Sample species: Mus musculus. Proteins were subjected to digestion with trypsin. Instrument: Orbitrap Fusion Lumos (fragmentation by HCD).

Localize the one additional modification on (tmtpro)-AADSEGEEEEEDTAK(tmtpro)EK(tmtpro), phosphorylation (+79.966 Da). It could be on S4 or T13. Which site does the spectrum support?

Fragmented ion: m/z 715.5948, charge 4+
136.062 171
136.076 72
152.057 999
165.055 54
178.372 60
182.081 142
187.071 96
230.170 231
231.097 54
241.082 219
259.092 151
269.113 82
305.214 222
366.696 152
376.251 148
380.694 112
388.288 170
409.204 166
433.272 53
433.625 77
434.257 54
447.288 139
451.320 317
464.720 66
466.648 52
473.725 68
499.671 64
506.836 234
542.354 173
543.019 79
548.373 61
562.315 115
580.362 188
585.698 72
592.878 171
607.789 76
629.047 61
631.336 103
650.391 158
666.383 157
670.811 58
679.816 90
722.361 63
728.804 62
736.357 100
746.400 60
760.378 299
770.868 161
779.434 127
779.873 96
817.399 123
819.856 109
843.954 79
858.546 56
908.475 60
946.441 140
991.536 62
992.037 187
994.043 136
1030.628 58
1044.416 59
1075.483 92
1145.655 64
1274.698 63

y5^2+ at 592.878, y6^2+ at 650.391 and y8^2+ at 779.434 will fit S4 but will not fit T13. (tmtpro)-AADS(ph)EGEEEEEDTAK(tmtpro)EK(tmtpro), modified at S4.

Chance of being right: 99%
Assignments: 451.320 [y1]; 580.362 [y2]; 506.836 [y3^2+]; 542.354 [y4^2+]; 592.878 [y5^2+]; 650.391 [y6^2+]; 779.434 [y8^2+]; 843.954 [y9^2+]; 908.475 [y10^2+]; 376.251 [b1]; 447.288 [b2]; 562.315 [b3]; 1044.416 [b7]; 631.336 [b4-H3PO4]; 760.378 [b5-H3PO4]; 817.399 [b6-H3PO4]; 946.441 [b7-H3PO4]; 1075.483 [b8-H3PO4]; 305.214 [tag ion]